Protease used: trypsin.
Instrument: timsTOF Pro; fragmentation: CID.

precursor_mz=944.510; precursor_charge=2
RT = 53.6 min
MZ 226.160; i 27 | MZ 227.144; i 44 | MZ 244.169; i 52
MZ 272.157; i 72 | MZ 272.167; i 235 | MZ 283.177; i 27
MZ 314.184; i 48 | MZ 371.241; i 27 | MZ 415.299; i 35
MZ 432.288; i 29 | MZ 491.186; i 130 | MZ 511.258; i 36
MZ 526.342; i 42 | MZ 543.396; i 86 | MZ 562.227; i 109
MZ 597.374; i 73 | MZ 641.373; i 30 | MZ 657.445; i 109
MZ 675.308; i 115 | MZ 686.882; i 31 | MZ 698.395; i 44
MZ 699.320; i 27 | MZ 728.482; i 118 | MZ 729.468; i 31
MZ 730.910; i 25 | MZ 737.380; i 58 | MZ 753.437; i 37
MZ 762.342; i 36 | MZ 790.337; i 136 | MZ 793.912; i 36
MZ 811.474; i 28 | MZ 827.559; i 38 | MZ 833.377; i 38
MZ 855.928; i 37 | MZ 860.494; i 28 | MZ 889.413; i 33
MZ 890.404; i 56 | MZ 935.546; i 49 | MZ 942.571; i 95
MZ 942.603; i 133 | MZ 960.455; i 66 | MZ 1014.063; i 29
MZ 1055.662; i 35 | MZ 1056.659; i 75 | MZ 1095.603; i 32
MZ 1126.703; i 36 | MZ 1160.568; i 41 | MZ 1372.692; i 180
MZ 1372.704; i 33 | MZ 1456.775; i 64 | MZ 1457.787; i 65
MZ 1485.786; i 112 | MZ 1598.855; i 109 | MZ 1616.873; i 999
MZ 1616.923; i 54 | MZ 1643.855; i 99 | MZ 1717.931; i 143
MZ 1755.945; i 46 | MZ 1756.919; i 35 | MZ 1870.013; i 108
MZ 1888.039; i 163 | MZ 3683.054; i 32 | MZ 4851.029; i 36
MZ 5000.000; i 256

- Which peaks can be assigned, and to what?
  244.169 (a2); 272.167 (b2); 314.184 (internal ANK); 415.299 (y4); 491.186 (internal PDYD); 543.396 (y5); 562.227 (internal PDYDA); 657.445 (y6); 675.308 (internal PDYDAL); 728.482 (y7); 737.380 (b13++); 762.342 (b6); 793.912 (b14++); 827.559 (y8); 833.377 (b7); 942.571 (y9); 1055.662 (y10); 1126.703 (y11); 1160.568 (b10); 1598.855 (y15-H2O); 1616.873 (y15); 1643.855 (b15); 1717.931 (y16); 1756.919 (b16); 1888.039 (precursor)

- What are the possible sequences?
  - (cam)-LTPDYDALDVANKIGII | 85%

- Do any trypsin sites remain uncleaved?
  The missed-cleavage count is 1, with no cut after K13.

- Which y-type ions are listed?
  y4, y5, y6, y7, y8, y9, y10, y11, y15 and y16.

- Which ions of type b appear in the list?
  b2, b6, b7, b10, b13, b14, b15 and b16.